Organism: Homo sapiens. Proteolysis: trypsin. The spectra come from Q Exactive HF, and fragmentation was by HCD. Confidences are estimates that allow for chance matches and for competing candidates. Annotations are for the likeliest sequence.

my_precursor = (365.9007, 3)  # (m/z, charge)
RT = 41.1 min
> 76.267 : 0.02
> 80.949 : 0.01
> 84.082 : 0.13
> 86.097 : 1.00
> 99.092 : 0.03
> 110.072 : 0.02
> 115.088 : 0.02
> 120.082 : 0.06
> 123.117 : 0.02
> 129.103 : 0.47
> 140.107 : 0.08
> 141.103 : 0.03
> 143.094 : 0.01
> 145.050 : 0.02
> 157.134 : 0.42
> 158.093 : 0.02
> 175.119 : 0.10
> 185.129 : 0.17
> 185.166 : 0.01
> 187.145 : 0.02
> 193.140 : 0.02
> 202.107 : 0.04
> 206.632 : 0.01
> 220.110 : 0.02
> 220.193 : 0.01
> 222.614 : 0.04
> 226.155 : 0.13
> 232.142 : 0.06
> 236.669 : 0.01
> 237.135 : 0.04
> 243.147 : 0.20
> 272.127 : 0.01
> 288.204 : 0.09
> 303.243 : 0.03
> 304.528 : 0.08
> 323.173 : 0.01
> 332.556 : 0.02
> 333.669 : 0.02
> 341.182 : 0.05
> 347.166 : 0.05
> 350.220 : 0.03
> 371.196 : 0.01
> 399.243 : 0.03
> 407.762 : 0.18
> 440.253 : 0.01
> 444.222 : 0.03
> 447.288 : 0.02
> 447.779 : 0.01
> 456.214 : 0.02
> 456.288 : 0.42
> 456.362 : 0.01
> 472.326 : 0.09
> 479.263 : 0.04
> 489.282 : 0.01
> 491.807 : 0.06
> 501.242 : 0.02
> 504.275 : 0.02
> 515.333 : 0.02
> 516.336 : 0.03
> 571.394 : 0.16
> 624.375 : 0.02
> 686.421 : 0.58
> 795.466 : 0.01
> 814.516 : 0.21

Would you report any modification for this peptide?
Yes. Modification list: propionylation on K7.

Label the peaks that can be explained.
84.082 -> imm. K-NH3; 86.097 -> imm. L/I; 157.134 -> a2; 158.093 -> y1-NH3; 175.119 -> y1; 185.129 -> b2; 226.155 -> internal PK; 236.669 -> y3++; 288.204 -> y2; 304.528 -> y7+++; 341.182 -> internal PKD; 407.762 -> y6++; 440.253 -> internal PKDV; 447.288 -> y7-H2O++; 447.779 -> y7-NH3++; 456.288 -> y7++; 472.326 -> y3; 491.807 -> y8++; 571.394 -> y4; 624.375 -> b6; 686.421 -> y5; 814.516 -> y6

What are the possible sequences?
LAPKDVK[+56.0262]IR
ID confidence: 90%